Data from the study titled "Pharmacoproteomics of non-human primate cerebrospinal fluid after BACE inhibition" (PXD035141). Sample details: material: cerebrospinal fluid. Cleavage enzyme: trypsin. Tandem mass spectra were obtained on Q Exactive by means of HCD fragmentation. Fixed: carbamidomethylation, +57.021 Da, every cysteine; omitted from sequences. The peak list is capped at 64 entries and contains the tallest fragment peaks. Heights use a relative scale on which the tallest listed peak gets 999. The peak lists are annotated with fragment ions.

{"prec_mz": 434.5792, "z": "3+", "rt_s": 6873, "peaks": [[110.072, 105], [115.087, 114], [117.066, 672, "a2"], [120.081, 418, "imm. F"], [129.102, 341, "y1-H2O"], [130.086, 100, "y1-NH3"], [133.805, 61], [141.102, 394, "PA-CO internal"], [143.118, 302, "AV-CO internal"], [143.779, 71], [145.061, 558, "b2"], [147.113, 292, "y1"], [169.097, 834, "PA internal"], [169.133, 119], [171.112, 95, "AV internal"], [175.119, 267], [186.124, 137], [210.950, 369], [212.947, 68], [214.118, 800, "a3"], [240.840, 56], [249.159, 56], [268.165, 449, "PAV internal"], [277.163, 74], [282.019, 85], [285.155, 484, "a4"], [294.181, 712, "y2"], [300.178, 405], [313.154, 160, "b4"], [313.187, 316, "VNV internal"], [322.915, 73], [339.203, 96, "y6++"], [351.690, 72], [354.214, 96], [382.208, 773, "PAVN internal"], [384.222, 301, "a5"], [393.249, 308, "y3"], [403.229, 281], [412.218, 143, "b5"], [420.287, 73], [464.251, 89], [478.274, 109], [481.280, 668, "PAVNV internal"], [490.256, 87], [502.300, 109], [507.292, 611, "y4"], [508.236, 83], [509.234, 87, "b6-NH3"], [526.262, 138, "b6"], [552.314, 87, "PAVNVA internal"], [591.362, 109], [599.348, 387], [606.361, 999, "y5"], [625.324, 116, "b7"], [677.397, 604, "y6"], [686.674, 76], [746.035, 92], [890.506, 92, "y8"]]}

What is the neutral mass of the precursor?
Neutral mass: 1300.716 Da; formula: (m/z − 1.00728) × 3.

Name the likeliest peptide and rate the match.
  GSPAVNVAVNVFK: 99%

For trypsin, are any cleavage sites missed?
No missed cleavages.

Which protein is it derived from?
Transthyretin (TTR, A0A5F8AU90), residues 44 to 56; it is shared, with other genes numbering 1.

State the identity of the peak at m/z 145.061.
The ion b2 accounts for m/z 145.061: the first 2 residues (GS), charge 1+.

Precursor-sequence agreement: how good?
The m/z calculates to 434.5786, so the error is +1.4 ppm.